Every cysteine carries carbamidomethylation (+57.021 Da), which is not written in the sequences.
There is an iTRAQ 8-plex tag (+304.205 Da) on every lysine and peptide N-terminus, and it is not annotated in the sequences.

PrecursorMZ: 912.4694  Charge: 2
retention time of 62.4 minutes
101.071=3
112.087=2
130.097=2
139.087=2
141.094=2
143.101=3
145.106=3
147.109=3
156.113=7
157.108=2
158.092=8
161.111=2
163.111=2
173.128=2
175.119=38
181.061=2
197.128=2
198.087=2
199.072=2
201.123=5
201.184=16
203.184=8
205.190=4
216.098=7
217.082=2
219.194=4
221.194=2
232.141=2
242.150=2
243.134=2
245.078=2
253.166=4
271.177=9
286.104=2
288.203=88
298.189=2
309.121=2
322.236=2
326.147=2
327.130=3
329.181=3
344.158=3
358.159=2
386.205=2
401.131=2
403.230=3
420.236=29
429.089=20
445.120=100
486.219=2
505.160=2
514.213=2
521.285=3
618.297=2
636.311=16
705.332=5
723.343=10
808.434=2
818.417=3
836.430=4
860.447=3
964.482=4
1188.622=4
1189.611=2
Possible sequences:
1. DTDSLQSQIEDIR, probability 99%
Elemental formula: C68[13C]7H126N21[15N]O30
Monoisotopic mass: 1822.9215 Da
Precursor error: +1.5 ppm
Explained intensity: 58%
From protein: Microtubule-actin cross-linking factor 1 (Macf1, D3ZHV2)
Residues: 3089-3101
Observed mass: 1822.924 Da
Annotation: 101.071 [Q immonium] | 112.087 [R-NH3 immonium] | 157.108 [y1-H2O] | 158.092 [y1-NH3] | 173.128 [int(SL-CO)] | 175.119 [y1] | 198.087 [int(QS-H2O)] | 199.072 [int(TD-H2O)] | 201.123 [int(SL)] | 216.098 [int(QS)] | 217.082 [int(TD)] | 242.150 [int(LQ)] | 243.134 [int(IE)] | 245.078 [int(ED)] | 271.177 [y2-NH3] | 288.203 [y2] | 326.147 [int(QSQ-H2O)] | 329.181 [int(SLQ)] | 344.158 [int(QSQ)] | 358.159 [int(IED)] | 386.205 [y3-NH3] | 403.230 [y3] | 420.236 [b1] | 486.219 [int(QIED)] | 521.285 [b2] | 618.297 [b3-H2O] | 636.311 [b3] | 705.332 [b4-H2O] | 723.343 [b4] | 808.434 [a5] | 818.417 [b5-H2O] | 836.430 [b5] | 860.447 [y7] | 964.482 [b6] | 1188.622 [y10] | 1189.611 [y10 iso1]

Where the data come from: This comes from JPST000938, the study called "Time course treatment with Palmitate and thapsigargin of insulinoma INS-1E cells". The sample was taken from Rattus rattus. Experimental condition: material: INS-1E insulinoma cells; strain: INS-1E. The sample was digested using trypsin. Data were collected with HCD fragmentation on LTQ Orbitrap Velos.